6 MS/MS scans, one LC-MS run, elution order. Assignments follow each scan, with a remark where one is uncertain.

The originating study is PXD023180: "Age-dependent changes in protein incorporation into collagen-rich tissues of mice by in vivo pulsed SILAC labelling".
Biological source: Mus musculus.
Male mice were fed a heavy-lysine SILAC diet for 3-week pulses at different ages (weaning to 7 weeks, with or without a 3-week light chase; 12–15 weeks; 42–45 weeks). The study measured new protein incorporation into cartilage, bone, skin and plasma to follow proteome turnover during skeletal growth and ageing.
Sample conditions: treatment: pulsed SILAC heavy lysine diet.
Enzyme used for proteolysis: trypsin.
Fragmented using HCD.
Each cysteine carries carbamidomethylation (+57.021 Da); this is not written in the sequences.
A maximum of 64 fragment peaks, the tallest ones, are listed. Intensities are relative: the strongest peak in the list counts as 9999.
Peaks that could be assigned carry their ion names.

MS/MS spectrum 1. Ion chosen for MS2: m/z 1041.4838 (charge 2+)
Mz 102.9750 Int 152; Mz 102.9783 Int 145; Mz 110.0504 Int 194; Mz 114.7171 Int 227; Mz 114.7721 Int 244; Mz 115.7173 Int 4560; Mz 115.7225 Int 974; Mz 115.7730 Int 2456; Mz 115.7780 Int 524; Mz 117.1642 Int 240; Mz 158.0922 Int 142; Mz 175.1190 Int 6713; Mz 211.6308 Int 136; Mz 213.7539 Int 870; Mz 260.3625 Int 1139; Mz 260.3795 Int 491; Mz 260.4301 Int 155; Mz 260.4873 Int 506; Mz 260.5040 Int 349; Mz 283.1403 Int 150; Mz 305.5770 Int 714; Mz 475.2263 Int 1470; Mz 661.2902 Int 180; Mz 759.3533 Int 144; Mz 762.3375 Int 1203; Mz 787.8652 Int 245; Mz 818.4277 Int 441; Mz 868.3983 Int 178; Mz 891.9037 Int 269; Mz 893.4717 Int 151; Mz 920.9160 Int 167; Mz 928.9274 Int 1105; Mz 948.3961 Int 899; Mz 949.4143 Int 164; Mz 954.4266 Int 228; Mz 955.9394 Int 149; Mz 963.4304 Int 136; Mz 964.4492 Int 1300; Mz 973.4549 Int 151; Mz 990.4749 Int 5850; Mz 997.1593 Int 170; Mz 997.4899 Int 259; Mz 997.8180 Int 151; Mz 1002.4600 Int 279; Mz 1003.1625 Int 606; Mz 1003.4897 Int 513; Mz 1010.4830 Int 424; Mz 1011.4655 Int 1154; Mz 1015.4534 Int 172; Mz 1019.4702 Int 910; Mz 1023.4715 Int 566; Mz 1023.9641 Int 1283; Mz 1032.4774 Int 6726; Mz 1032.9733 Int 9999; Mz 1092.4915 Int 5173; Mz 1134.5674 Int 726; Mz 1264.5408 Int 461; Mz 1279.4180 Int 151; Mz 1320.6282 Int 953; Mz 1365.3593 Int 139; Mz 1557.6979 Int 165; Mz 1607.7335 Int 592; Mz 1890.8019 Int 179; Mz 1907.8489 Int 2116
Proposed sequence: none found

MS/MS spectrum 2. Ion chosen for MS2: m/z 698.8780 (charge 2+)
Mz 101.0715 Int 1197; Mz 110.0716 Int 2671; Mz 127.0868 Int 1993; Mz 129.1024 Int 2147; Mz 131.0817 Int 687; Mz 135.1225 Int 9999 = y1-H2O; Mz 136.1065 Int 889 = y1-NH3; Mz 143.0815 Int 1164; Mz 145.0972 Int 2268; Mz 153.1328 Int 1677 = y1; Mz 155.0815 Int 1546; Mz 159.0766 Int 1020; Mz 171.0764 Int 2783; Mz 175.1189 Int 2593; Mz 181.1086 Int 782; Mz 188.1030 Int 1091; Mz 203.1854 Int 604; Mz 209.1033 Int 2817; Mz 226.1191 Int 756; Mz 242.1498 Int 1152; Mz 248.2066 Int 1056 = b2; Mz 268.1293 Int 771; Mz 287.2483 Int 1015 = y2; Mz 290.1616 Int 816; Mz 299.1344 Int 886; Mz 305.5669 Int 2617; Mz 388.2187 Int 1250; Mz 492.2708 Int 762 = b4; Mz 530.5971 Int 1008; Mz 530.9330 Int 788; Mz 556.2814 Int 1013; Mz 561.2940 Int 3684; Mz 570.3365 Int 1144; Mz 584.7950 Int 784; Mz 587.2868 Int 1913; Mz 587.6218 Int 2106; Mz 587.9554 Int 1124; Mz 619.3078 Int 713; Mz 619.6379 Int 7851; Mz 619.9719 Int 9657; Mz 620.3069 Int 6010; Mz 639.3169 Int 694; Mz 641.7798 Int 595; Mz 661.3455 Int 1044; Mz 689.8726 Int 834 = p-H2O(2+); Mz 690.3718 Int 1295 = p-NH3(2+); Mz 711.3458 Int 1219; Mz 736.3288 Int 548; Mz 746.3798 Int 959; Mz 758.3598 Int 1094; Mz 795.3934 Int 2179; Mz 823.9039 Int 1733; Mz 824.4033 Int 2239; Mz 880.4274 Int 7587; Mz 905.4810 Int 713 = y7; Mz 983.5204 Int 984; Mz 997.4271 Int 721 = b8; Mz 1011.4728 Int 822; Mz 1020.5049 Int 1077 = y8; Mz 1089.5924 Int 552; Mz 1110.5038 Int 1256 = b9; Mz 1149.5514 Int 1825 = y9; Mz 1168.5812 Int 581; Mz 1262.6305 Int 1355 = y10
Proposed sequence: K[+6.0201]LEDECSELK[+6.0201]K[+6.0201] (prob. 0.90)
Cleavages seen: 7 of 10

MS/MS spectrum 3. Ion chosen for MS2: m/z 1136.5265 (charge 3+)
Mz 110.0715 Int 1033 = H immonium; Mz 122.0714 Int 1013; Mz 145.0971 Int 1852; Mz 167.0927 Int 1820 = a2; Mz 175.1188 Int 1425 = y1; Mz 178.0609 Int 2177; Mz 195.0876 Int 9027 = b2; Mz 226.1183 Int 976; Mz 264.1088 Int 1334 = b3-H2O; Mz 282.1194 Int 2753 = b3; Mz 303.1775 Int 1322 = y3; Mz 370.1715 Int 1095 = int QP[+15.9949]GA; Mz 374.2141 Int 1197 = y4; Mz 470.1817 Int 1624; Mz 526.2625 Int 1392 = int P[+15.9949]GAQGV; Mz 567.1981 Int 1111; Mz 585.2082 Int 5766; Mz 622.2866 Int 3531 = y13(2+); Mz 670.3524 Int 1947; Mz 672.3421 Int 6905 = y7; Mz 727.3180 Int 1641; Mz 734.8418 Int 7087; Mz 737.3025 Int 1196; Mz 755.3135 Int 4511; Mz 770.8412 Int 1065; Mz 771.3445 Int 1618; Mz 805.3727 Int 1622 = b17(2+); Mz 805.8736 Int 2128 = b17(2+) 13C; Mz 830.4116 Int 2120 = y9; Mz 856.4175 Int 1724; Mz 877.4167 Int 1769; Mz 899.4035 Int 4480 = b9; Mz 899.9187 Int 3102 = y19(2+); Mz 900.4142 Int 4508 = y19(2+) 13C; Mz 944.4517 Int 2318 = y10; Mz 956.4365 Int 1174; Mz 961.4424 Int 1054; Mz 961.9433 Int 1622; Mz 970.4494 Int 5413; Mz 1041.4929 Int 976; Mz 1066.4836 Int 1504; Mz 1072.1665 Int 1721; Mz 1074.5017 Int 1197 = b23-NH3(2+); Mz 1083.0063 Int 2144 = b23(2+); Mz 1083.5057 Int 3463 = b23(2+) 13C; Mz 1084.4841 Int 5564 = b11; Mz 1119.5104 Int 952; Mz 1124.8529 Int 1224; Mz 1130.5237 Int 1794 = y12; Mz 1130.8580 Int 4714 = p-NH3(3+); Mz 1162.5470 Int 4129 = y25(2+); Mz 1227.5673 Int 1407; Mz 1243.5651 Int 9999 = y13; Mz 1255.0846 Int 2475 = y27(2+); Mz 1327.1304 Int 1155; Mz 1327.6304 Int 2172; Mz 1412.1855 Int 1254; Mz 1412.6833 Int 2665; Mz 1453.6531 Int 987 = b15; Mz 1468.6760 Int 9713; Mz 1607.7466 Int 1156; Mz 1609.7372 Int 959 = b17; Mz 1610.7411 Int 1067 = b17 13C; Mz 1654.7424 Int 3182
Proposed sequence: GHSGM[+15.9949]DGLKGQP[+15.9949]GAQGVKGEP[+15.9949]GAP[+15.9949]GENGTP[+15.9949]GQAGAR (prob. 0.35)

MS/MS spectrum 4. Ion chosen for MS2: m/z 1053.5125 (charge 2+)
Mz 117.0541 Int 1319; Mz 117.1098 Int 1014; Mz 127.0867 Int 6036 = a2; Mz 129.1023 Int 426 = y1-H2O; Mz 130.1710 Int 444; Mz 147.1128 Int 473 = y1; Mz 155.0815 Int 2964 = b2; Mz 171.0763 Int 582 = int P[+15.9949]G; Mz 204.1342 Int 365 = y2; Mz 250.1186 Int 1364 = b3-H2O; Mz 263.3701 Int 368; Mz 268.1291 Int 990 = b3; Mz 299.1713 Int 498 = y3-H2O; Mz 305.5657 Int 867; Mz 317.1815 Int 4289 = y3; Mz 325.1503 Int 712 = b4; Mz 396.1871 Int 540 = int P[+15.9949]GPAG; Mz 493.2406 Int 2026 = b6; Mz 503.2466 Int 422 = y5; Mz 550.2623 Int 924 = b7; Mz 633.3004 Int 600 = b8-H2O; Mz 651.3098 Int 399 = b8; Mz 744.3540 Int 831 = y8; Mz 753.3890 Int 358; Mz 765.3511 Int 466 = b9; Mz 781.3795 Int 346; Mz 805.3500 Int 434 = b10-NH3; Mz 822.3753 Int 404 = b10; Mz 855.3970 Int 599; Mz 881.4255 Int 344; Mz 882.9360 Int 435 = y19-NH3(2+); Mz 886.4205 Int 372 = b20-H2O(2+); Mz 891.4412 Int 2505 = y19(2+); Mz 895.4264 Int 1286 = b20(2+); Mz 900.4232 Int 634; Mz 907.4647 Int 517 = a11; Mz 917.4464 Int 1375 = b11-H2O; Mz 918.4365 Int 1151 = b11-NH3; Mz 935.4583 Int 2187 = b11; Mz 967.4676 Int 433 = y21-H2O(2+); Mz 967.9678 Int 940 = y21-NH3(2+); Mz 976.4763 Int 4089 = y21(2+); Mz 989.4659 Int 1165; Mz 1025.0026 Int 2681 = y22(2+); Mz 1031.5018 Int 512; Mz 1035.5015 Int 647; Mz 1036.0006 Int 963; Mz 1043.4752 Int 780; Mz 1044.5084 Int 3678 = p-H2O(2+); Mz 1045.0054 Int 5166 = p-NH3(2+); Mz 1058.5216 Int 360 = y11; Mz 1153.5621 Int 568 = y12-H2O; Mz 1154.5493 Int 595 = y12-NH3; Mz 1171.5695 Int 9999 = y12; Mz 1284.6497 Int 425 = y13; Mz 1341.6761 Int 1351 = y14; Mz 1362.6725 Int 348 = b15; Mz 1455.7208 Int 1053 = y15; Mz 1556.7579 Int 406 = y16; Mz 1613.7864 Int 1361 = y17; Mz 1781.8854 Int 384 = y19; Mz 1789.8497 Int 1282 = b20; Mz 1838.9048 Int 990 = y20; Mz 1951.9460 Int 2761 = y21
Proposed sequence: GPP[+15.9949]GPAGTNGIP[+15.9949]GTRGPSGEP[+15.9949]GK (prob. 0.90)
Cleavages seen: 16 of 22

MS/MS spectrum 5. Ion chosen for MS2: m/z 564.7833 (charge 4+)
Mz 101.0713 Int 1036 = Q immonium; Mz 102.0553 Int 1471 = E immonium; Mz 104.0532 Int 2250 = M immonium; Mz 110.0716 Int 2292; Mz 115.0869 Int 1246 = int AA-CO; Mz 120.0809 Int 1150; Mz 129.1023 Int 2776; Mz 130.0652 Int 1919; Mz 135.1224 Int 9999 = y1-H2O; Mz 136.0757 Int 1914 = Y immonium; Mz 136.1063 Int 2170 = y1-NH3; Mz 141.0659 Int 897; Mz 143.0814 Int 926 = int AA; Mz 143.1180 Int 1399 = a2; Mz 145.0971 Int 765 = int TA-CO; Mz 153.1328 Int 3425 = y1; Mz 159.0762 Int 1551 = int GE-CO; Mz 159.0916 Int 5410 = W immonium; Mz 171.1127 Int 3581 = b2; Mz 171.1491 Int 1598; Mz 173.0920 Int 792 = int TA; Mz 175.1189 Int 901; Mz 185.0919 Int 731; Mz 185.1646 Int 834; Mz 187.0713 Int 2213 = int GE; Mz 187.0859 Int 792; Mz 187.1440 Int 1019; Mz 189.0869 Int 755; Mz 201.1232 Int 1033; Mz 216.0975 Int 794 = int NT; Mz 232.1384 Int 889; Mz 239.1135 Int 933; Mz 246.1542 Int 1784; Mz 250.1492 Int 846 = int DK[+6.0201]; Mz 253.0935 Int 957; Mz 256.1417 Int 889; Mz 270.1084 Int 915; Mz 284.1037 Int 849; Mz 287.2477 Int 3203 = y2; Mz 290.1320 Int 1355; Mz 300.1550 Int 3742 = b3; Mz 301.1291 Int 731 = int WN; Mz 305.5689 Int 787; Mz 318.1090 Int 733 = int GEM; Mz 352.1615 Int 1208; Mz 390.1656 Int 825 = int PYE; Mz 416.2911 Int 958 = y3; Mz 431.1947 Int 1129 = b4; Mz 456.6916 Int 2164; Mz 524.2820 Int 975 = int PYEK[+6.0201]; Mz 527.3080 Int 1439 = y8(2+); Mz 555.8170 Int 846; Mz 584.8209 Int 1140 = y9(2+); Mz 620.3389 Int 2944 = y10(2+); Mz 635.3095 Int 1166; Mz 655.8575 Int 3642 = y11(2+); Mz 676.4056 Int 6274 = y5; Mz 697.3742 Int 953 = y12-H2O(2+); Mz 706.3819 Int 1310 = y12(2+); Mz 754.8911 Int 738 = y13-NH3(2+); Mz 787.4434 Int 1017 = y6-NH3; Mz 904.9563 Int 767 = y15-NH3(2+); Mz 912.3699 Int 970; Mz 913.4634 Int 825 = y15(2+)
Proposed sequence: LGEMWNNTAADDK[+6.0201]QPYEK[+6.0201]K[+6.0201] (prob. 0.99)
Cleavages seen: 12 of 18

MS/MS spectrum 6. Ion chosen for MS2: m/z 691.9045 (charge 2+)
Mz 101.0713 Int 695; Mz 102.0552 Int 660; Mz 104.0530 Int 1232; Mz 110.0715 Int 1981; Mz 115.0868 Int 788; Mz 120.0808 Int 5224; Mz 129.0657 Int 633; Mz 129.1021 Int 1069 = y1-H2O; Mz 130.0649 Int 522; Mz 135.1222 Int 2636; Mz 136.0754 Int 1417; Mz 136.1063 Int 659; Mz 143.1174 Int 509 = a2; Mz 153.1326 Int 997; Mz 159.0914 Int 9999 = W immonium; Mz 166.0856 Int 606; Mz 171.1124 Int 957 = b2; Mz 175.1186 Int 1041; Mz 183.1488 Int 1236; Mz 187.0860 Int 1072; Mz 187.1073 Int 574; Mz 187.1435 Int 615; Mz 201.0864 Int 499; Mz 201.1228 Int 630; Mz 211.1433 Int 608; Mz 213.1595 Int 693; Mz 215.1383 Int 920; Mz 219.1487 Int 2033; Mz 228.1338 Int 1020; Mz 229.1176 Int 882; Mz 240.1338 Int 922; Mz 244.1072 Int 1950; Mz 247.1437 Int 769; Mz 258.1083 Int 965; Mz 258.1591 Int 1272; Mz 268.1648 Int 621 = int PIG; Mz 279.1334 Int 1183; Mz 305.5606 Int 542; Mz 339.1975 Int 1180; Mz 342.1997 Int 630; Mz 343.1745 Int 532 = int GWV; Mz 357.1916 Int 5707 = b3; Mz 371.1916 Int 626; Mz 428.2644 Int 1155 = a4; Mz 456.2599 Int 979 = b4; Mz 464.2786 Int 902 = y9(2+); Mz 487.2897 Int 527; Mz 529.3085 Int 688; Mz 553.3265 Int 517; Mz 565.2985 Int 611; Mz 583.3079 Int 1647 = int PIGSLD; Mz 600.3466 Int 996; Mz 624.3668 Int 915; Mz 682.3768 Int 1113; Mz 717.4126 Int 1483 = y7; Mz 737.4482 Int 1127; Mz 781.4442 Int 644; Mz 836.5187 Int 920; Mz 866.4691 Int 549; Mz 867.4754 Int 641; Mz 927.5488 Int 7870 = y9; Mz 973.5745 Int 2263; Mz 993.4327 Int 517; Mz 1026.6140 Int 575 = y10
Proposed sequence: IGWVPIGSLDVVK (prob. 0.55)